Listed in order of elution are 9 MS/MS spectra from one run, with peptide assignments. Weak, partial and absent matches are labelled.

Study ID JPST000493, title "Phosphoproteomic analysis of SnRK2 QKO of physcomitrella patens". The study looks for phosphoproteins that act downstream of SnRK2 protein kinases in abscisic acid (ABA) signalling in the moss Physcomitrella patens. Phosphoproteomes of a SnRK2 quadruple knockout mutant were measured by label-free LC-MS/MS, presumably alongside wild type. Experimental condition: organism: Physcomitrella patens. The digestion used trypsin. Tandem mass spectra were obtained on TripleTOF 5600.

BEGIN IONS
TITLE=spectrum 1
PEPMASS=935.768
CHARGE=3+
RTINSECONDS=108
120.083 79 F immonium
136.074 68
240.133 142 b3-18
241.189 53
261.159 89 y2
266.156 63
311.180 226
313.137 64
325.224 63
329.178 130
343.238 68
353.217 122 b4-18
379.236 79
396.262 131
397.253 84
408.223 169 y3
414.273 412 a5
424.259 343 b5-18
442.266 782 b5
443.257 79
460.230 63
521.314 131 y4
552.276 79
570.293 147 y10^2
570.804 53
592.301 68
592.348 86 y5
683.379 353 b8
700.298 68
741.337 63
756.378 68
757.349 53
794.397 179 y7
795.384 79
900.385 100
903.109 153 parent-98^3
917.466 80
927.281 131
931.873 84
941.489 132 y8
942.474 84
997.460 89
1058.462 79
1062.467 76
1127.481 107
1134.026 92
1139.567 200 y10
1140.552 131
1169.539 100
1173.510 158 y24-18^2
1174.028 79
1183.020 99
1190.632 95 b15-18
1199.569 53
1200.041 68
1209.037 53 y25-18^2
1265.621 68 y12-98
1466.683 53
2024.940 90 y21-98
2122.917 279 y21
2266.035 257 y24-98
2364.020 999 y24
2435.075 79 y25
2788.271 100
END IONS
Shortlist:
1) GLSLAPGSPLGGGGSSM(ox)GS(ph)PTFSDALFNK	75%
2) GLSLAPGSPLGGGGS(ph)SM(ox)GSPTFSDALFNK	5%
3) GLSLAPGSPLGGGGSS(ph)M(ox)GSPTFSDALFNK	5%

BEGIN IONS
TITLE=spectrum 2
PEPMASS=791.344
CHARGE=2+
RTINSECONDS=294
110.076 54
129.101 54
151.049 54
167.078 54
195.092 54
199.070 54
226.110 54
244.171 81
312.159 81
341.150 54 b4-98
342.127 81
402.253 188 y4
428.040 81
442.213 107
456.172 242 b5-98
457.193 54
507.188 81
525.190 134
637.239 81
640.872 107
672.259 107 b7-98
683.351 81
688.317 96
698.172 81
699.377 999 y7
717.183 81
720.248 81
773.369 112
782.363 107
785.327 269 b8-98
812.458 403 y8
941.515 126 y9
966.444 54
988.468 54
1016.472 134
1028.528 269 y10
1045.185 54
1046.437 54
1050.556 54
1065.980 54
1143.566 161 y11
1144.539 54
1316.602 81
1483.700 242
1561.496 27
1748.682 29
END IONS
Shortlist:
1) S(ph)VGDDSELPAEGVAR	90%
Matched intensity: 50%; Residues whose order the peaks leave open: S1-D4, P9-E11, G12-R15

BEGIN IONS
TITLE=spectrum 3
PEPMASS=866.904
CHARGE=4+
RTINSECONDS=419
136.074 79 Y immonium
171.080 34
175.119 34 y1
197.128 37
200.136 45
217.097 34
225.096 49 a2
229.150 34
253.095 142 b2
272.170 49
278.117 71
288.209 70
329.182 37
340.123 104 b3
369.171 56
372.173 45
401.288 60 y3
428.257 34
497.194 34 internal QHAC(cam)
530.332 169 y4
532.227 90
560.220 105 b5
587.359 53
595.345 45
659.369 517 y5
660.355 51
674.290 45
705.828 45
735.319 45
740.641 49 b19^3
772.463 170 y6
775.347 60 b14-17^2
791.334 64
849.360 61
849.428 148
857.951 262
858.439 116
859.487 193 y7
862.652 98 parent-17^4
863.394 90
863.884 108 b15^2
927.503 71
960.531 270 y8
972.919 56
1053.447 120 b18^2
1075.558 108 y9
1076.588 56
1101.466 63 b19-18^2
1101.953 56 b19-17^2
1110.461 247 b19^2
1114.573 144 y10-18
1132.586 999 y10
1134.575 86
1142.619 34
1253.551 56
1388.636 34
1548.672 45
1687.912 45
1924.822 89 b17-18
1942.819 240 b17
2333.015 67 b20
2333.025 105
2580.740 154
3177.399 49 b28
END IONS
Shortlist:
1) DHSGYLTVDELQHAC(cam)SEYNIGDTSIEELIR	99%
Matched intensity: 65%; Residues whose order the peaks leave open: D1-H2, G4-Y5, L6-C15, S16-E17

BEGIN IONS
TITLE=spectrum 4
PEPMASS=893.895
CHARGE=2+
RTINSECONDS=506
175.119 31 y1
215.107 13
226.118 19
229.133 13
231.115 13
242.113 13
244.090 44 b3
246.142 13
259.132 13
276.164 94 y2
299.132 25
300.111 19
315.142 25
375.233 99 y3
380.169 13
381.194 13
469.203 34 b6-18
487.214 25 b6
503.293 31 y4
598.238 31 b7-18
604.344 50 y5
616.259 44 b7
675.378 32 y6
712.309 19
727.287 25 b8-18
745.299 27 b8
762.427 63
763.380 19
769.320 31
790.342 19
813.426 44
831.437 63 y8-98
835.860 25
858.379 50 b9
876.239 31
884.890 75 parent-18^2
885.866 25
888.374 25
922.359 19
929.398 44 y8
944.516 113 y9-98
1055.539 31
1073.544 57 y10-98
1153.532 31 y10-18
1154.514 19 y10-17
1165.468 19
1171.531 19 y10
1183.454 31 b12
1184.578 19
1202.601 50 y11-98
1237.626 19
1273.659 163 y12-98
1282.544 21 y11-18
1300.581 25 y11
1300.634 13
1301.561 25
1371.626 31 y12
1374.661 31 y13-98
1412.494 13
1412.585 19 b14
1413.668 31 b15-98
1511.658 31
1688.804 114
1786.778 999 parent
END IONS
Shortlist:
1) AGDATAEELS(ph)SATQVTR	60%
2) AGDATAEELSS(ph)ATQVTR	40%

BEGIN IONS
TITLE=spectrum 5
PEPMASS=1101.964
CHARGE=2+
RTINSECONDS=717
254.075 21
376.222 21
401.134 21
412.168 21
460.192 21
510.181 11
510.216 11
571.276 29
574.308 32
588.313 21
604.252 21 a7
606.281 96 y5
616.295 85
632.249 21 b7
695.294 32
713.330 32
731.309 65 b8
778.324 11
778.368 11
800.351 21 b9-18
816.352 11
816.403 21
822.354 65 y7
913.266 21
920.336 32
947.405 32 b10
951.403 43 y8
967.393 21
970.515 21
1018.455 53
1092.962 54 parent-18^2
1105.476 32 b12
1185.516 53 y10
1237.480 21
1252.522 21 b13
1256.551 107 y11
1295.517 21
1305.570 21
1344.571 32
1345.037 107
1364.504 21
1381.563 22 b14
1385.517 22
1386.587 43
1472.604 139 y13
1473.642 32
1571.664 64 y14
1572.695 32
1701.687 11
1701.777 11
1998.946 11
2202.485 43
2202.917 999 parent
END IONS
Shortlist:
1) GGVSSDEVSEASFESESTNER	90%
Matched intensity: 65%; Residues whose order the peaks leave open: G1-E7, S9-E10, S15-E16, S17-R21

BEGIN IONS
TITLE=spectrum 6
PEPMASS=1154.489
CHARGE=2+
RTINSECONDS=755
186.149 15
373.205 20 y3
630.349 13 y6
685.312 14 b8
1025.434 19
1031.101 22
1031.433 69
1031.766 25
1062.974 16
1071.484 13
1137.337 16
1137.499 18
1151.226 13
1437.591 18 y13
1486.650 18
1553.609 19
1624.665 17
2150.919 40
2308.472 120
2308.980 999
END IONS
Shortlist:
1) SAPSAAAEADDEGDFDETGVEPK	60%
2) anything else	40%

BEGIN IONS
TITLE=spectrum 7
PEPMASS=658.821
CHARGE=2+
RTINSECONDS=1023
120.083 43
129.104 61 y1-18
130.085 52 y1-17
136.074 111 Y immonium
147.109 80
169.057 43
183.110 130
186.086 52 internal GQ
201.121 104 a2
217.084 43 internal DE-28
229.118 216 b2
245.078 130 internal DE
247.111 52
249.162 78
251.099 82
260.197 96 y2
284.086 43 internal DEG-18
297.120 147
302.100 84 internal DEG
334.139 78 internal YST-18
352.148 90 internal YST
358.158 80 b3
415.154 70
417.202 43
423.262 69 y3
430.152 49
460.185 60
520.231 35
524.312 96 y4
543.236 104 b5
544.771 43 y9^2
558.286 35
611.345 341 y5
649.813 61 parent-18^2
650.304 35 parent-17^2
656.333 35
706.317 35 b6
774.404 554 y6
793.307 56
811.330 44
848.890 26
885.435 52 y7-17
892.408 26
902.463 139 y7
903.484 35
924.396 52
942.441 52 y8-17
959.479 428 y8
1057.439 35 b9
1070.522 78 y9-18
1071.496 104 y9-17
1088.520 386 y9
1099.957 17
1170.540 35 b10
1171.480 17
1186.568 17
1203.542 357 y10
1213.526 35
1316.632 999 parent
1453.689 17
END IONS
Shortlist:
1) LDEGQYSTYIK	99%
Matched intensity: 80%; Residues whose order the peaks leave open: none

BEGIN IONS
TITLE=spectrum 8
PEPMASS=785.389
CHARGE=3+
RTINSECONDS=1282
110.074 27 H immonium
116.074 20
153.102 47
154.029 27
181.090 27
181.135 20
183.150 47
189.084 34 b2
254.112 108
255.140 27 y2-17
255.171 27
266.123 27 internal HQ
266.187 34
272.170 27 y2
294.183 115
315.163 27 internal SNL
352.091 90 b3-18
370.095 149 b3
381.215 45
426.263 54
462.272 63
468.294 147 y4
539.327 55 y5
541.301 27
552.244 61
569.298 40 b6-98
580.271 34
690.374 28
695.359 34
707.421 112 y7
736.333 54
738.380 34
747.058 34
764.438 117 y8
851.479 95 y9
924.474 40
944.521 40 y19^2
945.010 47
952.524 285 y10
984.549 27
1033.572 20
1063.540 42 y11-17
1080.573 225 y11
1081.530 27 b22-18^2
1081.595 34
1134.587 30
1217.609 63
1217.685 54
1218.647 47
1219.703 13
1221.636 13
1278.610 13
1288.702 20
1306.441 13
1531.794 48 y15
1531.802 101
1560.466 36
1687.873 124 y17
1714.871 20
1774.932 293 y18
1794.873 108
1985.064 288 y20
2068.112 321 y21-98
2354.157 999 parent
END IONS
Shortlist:
1) STT(ph)PISGVSNLHQTSGPAAPVPR	65%
2) S(ph)TTPISGVSNLHQTSGPAAPVPR	30%

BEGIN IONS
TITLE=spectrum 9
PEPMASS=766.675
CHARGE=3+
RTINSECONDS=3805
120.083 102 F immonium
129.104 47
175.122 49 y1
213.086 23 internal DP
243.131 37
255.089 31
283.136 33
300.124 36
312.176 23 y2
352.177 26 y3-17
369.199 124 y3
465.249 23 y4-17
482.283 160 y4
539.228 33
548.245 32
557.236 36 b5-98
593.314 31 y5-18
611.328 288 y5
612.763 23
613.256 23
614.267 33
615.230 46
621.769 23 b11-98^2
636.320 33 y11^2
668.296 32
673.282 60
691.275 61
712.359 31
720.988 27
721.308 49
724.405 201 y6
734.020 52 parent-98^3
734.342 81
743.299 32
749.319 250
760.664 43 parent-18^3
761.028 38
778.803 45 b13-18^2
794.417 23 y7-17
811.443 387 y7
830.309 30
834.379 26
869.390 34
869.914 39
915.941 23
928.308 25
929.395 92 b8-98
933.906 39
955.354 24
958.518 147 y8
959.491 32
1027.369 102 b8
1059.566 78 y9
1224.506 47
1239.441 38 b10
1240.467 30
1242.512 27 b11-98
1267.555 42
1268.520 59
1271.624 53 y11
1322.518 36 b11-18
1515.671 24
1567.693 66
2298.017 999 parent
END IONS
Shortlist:
1) VSDS(ph)WKEDPDTFSIELGHR	55%
2) VS(ph)DSWKEDPDTFSIELGHR	45%